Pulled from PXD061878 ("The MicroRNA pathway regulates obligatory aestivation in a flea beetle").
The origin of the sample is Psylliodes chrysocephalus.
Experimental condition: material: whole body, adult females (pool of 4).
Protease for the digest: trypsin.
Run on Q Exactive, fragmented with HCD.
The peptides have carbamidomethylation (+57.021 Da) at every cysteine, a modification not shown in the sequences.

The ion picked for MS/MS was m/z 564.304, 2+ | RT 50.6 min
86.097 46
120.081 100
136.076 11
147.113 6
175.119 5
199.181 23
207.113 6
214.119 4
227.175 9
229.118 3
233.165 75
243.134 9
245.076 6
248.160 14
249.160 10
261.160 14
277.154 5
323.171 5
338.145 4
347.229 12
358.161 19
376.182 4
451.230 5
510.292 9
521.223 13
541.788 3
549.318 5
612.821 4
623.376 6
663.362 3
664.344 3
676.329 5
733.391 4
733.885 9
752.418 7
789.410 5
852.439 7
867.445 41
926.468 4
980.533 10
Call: FLDELYVTK
Confidence in the match: confident, 99%
Matched intensity: 79%
Cleavages seen: 8 of 8
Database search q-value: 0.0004
Precursor neutral mass: 1126.593 Da
Residues whose order the peaks leave open: none
Peaks accounted for:
147.113	y1
248.160	y2
347.229	y3
510.292	y4
623.376	y5
752.418	y6
867.445	y7
980.533	y8
261.160	b2
376.182	b3
233.165	a2
229.118	int LD
243.134	int EL
245.076	int DE
249.160	int LY-CO
277.154	int LY
358.161	int LDE
521.223	int DELY
86.097	imm(L/I)
120.081	imm(F)
136.076	imm(Y)